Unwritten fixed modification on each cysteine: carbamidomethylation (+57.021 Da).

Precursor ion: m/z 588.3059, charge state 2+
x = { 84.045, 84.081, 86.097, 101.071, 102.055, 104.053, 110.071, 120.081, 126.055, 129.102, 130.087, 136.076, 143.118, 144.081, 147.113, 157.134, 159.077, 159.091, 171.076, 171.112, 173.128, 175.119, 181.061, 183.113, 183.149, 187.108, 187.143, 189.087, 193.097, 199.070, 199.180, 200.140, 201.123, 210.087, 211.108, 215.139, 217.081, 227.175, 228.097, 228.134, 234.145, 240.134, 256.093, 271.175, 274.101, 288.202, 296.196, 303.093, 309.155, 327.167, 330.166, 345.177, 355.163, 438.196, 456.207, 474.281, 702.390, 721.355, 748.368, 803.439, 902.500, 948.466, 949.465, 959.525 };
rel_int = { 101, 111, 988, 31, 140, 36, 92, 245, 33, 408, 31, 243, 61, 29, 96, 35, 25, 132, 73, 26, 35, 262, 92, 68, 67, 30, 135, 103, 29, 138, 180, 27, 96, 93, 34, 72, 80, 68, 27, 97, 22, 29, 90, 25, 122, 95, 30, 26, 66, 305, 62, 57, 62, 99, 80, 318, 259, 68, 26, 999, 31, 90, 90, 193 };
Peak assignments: 175.119 y1+ +R | 288.202 y2+ +I | 474.281 y3+ +W | 702.390 y5+ +LD | 803.439 y6+ +T | 902.500 y7+ +V | 959.525 y8+ +G | 217.081 b2+ +ES | 274.101 b3+ +G | 271.175 y2-NH3+ | 199.070 b2-H2O+ | 256.093 b3-H2O+ | 355.163 b4-H2O+ | 456.207 b5-H2O+ | 102.055 a1+ | 189.087 a2+ | 173.128 VT-CO internal | 183.113 VT-H2O internal | 187.143 TL-CO internal | 201.123 VT internal | 215.139 TL internal | 330.166 TLD internal | 345.177 SGVT internal | 84.045 immonium E-H2O | 86.097 immonium L/I | 159.091 immonium W
Top candidate: ESGVTLDWIR
Conf.: 99%
Modified residues: none
Formula: C52H82N14O17
Calculated mass: 1174.5982 Da
Precursor error: -0.8 ppm
Backbone bonds with an ion: 7 of 9
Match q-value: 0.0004

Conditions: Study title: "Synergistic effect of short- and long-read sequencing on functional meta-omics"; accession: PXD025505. Sample conditions: organism: human gut metagenome; material: feces; clinical group: healthy; extract: protein fraction from sequential DNA/RNA/protein extraction, in-gel tryptic digest. The proteins had been digested by trypsin. Acquisition instrument: Q Exactive HF.